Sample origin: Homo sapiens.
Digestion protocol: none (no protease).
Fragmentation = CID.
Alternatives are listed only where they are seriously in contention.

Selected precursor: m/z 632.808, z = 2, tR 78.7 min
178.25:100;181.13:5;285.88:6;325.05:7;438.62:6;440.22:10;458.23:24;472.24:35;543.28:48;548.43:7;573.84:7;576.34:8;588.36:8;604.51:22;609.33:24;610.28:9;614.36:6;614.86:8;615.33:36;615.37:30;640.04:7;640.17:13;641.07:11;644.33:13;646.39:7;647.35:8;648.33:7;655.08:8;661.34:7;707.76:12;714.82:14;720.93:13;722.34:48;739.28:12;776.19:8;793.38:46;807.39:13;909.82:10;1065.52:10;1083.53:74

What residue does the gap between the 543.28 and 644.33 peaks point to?
The match is threonine (T): gap 101.05, residue mass 101.05.

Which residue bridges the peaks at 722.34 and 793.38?
The gap equals 71.04 and corresponds to alanine (A), which has a residue mass of 71.04.

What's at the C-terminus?
Y = tyrosine.

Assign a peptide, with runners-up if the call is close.
VSDAVATYYLY 99%

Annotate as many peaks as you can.
458.23 [y3]; 722.34 [y5]; 793.38 [y6]; 472.24 [b5]; 543.28 [b6]; 644.33 [b7]; 807.39 [b8]; 1083.53 [b10]; 440.22 [y3-H2O]; 1065.52 [b10-H2O]

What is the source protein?
DNA polymerase epsilon catalytic subunit A (POLE, Q07864), residues 460 to 470.

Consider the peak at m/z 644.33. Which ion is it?
The peak at m/z 644.33 belongs to b7, i.e. the first 7 residues (VSDAVAT), charge 1+.